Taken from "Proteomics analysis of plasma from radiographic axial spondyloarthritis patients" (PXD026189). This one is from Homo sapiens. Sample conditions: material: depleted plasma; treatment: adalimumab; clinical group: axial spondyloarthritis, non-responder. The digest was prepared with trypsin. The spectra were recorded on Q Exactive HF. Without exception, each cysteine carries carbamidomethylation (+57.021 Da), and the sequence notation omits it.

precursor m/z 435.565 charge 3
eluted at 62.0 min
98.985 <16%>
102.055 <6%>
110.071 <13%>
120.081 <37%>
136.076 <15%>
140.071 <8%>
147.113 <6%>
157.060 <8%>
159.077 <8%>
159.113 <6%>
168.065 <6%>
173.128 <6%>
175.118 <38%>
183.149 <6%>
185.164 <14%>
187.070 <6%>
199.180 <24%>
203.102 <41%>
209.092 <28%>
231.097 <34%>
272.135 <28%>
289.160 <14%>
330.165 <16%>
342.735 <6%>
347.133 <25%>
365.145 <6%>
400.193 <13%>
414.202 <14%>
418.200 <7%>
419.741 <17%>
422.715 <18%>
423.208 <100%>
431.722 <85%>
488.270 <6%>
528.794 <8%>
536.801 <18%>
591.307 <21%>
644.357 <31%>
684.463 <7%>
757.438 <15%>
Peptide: TEVIPPLIENR and an aluminium ion in place of three protons (+23.958 Da), position not fixed by the fragments [90%]
Protein match: Apolipoprotein B-100 (APOB, P04114)
Residues: 950-960
Peak identities:
98.985 <16%> = unassigned
102.055 <6%> = imm. E
110.071 <13%> = unassigned
120.081 <37%> = unassigned
136.076 <15%> = unassigned
140.071 <8%> = unassigned
147.113 <6%> = unassigned
157.060 <8%> = unassigned
159.077 <8%> = unassigned
159.113 <6%> = unassigned
168.065 <6%> = unassigned
173.128 <6%> = unassigned
175.118 <38%> = y1
183.149 <6%> = unassigned
185.164 <14%> = unassigned
187.070 <6%> = unassigned
199.180 <24%> = unassigned
203.102 <41%> = a2
209.092 <28%> = unassigned
231.097 <34%> = b2
272.135 <28%> = y2-NH3
289.160 <14%> = y2
330.165 <16%> = b3
342.735 <6%> = unassigned
347.133 <25%> = unassigned
365.145 <6%> = unassigned
400.193 <13%> = unassigned
414.202 <14%> = unassigned
418.200 <7%> = unassigned
419.741 <17%> = unassigned
422.715 <18%> = y7-H2O^2+
423.208 <100%> = y7-NH3^2+
431.722 <85%> = y7^2+
488.270 <6%> = unassigned
528.794 <8%> = y9-H2O^2+
536.801 <18%> = unassigned
591.307 <21%> = unassigned
644.357 <31%> = unassigned
684.463 <7%> = unassigned
757.438 <15%> = unassigned